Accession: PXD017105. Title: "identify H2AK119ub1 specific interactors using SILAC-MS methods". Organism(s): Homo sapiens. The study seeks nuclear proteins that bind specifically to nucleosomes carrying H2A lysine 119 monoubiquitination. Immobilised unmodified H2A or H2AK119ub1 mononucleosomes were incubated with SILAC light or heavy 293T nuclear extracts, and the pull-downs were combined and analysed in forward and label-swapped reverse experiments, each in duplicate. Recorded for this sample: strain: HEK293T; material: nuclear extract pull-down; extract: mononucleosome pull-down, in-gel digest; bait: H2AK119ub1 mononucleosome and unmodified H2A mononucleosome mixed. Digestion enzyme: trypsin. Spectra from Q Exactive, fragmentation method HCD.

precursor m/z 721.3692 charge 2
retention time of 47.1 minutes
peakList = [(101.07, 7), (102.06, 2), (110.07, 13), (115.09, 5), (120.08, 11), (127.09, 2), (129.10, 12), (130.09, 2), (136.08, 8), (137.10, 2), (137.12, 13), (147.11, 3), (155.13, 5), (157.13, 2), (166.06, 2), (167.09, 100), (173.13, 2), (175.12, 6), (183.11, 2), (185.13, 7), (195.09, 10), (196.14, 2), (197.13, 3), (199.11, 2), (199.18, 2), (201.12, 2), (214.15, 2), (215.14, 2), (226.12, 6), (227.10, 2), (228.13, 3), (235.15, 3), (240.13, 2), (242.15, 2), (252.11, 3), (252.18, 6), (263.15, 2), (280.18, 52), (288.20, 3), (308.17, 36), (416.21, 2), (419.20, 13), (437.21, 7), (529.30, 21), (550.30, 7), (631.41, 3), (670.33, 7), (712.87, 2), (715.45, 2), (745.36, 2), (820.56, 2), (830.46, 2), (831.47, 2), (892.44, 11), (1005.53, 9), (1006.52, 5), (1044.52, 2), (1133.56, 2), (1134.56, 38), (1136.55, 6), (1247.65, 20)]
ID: H(cam)LEIEKNAESSK (35%)
Observed mass: 1440.724 Da
Assigned peaks:
167.09,a1
280.18,a2
1134.56,y10
308.17,b2
1247.65,y11
110.07,immonium H
419.20,b3-H2O
129.10,y1-H2O
892.44,y8
1005.53,y9
550.30,b4
437.21,b3
147.11,y1
102.06,immonium E
130.09,y1-NH3